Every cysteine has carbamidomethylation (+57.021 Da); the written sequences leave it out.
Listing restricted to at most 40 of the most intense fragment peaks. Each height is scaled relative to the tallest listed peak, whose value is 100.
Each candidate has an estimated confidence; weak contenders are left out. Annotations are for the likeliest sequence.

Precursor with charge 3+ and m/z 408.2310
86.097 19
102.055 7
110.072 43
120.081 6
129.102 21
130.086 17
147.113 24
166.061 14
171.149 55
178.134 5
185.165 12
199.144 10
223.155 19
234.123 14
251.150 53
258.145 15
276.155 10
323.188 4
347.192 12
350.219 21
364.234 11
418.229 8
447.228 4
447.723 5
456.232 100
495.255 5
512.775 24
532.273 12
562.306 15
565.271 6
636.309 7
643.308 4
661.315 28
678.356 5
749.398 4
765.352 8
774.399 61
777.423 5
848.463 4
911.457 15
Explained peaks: 86.097: immonium L/I, 102.055: immonium E, 110.072: immonium H, 129.102: y1-H2O, 130.086: y1-NH3, 147.113: y1, 171.149: a2, 199.144: b2, 223.155: internal-LH-CO, 251.150: internal-LH, 258.145: y2-H2O, 276.155: y2, 347.192: y3, 350.219: internal-VLH, 364.234: internal-LHL, 418.229: y4, 447.228: y8-H2O²⁺, 447.723: y8-NH3²⁺, 456.232: y8²⁺, 512.775: y9²⁺, 532.273: y5, 562.306: y10²⁺, 643.308: y6-H2O, 661.315: y6, 774.399: y7, 911.457: y8
Interpretation: VVLHLENAAEK (0.99)
PTMs: none | Molecular formula: C54H91N15O17 | Precursor mass error: -0.5 ppm | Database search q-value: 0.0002 | Protein: Type IV secretion system putative lipoprotein virB7 (PBR_0329, D8DXY0) | Protein positions: 320-330 | Organism: Segatella baroniae | Neutral mass: 1221.671 Da

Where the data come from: The sample was taken from Segatella baroniae B14. Recorded for this sample: strain: B14; material: cells; medium: M2-B. Proteolysis was carried out with trypsin. Instrument and fragmentation method: Q Exactive HF, HCD.